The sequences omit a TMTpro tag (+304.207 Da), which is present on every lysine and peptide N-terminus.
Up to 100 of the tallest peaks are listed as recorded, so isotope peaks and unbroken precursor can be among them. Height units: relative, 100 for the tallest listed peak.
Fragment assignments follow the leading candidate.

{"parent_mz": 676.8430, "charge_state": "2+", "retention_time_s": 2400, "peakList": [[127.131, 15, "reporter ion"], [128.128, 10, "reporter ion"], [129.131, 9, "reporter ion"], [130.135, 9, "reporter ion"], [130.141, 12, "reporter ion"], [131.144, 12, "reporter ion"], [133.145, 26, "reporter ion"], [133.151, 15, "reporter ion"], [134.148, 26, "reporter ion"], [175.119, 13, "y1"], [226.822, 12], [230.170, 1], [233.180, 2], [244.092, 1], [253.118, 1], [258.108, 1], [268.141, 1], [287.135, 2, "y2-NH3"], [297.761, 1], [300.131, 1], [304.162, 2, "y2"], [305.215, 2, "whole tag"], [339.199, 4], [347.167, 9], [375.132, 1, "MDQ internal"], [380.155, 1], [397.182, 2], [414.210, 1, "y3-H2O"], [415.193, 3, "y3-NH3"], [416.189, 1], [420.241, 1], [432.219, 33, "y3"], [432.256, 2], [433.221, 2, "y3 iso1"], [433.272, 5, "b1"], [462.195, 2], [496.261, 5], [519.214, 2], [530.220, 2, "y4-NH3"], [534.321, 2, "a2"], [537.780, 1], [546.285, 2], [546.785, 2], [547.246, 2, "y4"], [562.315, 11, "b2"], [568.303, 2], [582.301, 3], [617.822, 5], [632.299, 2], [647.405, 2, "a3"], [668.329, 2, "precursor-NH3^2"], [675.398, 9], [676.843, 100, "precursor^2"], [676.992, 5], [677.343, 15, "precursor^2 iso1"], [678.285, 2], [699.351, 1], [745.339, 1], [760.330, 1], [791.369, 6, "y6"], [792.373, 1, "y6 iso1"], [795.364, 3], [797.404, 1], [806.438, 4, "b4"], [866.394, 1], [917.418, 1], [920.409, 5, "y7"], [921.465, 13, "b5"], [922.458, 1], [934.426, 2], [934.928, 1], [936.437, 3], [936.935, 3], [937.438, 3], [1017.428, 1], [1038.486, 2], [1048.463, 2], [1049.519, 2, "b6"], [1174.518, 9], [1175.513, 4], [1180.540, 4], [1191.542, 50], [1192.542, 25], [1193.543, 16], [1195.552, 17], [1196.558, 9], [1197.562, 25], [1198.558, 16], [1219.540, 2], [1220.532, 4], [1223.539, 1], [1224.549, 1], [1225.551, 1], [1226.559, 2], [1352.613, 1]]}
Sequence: QEIMDQER
Chance of being right: 0.99
Modifications: only the fixed ones; Bonds covered: 6 of 7; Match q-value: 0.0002; Precursor neutral mass: 1351.671 Da; Residues whose order the peaks leave open: I3-M4

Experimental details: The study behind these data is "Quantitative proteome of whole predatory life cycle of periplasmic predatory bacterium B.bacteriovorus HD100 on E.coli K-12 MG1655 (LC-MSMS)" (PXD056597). Sampled organism(s): Bdellovibrio bacteriovorus HD100. Proteins were subjected to digestion with trypsin. Spectrometer: Orbitrap Fusion Lumos.